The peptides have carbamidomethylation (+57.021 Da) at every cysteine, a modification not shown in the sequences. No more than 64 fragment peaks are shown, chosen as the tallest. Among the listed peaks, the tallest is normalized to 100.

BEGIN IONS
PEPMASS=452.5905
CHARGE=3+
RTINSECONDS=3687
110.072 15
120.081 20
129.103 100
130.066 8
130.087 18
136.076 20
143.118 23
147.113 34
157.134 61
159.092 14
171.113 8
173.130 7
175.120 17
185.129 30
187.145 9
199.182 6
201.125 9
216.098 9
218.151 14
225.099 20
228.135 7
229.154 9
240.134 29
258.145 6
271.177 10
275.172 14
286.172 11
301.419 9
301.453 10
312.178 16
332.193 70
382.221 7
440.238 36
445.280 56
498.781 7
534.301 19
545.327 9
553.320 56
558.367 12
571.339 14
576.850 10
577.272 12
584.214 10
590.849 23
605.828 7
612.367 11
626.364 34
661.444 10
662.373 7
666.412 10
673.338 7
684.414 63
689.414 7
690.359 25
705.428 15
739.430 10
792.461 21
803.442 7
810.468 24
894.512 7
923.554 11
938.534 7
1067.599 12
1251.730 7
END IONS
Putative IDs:
* KWFDLIIQHR | secure
Modifications: none | Chemical formula: C65H98N18O14 | Calculated mass: 1354.7510 Da | Precursor mass error: -1.0 ppm | Share of listed intensity explained: 21% | Bonds covered: 7 of 9 | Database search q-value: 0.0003 | From protein: Succinate-semialdehyde dehydrogenase (aldh5a1, A0A0R4IIB7)
Matched peaks:
mz,ion
110.07,imm. H
120.08,imm. F
159.09,imm. W
175.12,y1
312.18,y2
440.24,y3
553.32,y4
577.27,b4
605.83,y9-NH3++
666.41,y5
673.34,b5-NH3
690.36,b5
803.44,b6
894.51,y7

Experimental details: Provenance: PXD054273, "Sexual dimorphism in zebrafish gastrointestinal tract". Derived from Danio rerio. The sample: material: gastrointestinal tract. Proteolysis was carried out with trypsin. MS instrument: Q Exactive HF | fragmentation: HCD.